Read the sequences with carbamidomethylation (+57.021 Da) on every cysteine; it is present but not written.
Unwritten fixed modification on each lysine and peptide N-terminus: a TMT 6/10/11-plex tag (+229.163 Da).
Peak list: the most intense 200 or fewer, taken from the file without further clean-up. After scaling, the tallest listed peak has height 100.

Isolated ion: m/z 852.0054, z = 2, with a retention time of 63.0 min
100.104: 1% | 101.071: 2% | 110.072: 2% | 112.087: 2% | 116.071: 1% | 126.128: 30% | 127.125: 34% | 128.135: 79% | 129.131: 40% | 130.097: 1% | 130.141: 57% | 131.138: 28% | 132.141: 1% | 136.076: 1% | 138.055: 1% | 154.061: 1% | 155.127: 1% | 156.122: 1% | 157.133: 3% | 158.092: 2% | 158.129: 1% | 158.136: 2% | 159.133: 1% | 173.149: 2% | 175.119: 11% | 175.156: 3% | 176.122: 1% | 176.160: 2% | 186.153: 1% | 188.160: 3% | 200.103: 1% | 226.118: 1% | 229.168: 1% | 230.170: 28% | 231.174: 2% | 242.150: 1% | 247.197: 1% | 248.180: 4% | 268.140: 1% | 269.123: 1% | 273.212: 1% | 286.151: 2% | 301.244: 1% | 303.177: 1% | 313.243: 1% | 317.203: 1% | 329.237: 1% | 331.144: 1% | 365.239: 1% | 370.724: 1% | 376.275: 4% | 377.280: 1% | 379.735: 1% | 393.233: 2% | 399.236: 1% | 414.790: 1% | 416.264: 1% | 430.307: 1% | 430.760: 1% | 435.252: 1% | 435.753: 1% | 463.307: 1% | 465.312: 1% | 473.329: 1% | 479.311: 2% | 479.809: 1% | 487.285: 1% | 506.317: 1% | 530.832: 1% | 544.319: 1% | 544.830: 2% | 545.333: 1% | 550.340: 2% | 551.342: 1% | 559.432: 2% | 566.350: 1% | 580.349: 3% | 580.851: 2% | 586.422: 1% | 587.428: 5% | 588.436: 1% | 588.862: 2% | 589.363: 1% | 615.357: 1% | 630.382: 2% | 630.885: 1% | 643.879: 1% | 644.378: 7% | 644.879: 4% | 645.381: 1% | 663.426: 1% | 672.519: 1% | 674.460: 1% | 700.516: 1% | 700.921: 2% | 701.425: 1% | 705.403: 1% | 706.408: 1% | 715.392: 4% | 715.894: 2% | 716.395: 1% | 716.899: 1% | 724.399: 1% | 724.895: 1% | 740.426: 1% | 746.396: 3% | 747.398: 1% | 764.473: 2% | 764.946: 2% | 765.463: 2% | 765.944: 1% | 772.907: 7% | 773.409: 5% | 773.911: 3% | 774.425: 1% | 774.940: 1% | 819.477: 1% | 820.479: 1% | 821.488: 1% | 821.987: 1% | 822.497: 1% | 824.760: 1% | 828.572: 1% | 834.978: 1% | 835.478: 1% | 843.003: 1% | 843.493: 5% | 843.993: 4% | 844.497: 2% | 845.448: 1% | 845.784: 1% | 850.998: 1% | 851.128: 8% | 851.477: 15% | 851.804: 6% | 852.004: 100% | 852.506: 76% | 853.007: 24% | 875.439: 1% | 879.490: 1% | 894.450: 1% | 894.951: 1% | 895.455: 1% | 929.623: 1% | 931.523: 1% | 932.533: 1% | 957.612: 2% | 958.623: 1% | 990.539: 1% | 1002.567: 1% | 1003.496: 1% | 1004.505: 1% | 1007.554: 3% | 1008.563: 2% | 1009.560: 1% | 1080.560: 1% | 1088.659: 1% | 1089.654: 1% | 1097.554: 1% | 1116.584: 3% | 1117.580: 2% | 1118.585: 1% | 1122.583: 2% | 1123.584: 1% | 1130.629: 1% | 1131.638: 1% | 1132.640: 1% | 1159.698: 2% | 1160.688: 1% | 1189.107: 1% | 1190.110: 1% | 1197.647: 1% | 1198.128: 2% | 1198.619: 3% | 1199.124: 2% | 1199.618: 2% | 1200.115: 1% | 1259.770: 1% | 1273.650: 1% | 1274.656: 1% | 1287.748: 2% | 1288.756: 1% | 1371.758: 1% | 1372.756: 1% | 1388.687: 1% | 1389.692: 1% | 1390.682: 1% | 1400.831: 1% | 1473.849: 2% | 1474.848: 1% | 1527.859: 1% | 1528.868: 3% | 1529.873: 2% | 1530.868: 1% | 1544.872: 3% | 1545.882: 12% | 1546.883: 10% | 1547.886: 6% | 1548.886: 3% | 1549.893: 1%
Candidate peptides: {"KLQEMAQIQR": 0.99}
Molecular formula: C68[13C]8H133N19[15N]2O20S
Calculated monoisotopic mass: 1701.9966 Da
Mass error: -0.2 ppm
Bond coverage: 9 of 9
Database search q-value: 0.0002
Species: Bos taurus
Order not fixed by the main ion series: none
What each peak is: {"852.004": "precursor^2", "128.135": "reporter ion", "852.506": "precursor^2 isotope", "130.141": "reporter ion", "129.131": "reporter ion", "127.125": "reporter ion", "126.128": "reporter ion", "131.138": "reporter ion", "230.170": "intact tag", "853.007": "precursor^2 2nd isotope", "175.119": "y1", "644.378": "b7^2", "843.493": "precursor-NH3^2", "587.428": "b1", "843.993": "precursor-NH3^2 isotope", "644.879": "b7^2 isotope", "580.349": "b6^2", "1116.584": "y9", "746.396": "y6", "957.612": "b4", "544.830": "b5^2", "700.921": "b8^2", "286.151": "y2-NH3", "1287.748": "b7", "231.174": "intact tag isotope", "101.071": "Q immonium", "559.432": "a1", "764.946": "b9^2", "112.087": "R-NH3 immonium", "1117.580": "y9 isotope", "844.497": "precursor-NH3^2 2nd isotope", "158.092": "y1-NH3", "580.851": "b6^2 isotope", "1159.698": "b6", "1088.659": "b5", "303.177": "y2", "1003.496": "y8", "545.333": "b5^2 isotope", "700.516": "b2", "132.141": "reporter ion isotope", "615.357": "y5", "416.264": "y3", "1288.756": "b7 isotope", "843.003": "precursor-H2O^2", "828.572": "b3", "747.398": "y6 isotope", "875.439": "y7", "701.425": "b8^2 isotope", "544.319": "y4", "588.436": "b1 isotope", "929.623": "a4", "1400.831": "b8", "958.623": "b4 isotope", "645.381": "b7^2 2nd isotope", "1089.654": "b5 isotope", "399.236": "y3-NH3", "176.122": "y1 isotope", "1004.505": "y8 isotope", "672.519": "a2", "1118.585": "y9 2nd isotope", "331.144": "int MAQ"}

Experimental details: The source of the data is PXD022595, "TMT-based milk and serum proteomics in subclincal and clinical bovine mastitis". This sample is of Bos taurus origin. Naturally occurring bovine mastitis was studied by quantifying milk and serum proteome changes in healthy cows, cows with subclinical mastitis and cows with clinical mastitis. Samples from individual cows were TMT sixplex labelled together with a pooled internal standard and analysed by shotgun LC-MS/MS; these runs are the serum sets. The sample: material: serum. Digest: trypsin. Run on Q Exactive.